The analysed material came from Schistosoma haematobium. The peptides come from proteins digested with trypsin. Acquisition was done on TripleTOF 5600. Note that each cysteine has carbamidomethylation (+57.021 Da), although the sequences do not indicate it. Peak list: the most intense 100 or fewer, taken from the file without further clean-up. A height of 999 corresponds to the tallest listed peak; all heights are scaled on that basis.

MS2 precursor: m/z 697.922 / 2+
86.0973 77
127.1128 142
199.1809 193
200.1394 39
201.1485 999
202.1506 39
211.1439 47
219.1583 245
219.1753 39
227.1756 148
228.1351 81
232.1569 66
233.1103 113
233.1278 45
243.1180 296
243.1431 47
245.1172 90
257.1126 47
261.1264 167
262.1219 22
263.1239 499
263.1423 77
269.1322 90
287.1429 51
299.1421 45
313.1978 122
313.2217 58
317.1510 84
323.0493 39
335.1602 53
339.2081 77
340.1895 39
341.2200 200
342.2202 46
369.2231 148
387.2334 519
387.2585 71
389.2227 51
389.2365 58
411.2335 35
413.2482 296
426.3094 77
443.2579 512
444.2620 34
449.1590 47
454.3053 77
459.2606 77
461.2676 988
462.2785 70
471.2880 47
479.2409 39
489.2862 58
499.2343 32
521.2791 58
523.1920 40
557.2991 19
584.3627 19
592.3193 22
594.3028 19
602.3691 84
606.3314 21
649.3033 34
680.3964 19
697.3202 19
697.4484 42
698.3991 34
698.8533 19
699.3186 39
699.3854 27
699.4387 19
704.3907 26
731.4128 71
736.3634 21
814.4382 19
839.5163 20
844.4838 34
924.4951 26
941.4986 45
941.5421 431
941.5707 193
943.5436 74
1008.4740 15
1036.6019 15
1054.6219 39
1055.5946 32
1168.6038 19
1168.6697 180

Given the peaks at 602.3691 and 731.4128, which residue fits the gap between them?
A gap of 129.0437 fits glutamate (E), residue mass 129.0426.

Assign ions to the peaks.
* 489.2862 = y4
* 602.3691 = y5
* 731.4128 = y6
* 844.4838 = y7
* 941.5421 = y8
* 1054.6219 = y9
* 1168.6697 = y10
* 227.1756 = b2
* 341.2200 = b3
* 454.3053 = b4
* 584.3627 = y5-H2O
* 462.2785 = y8-H2O^2
* 1036.6019 = y9-H2O
* 199.1809 = a2
* 313.2217 = a3
* 426.3094 = a4
* 86.0973 = imm(L/I)
* 342.2202 = b3+i

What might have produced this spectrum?
LINLPLELSNIR
Match probability: 0.99

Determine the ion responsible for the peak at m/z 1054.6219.
m/z 1054.6219 is identified as y9, representing the last 9 residues (LPLELSNIR), charge 1+.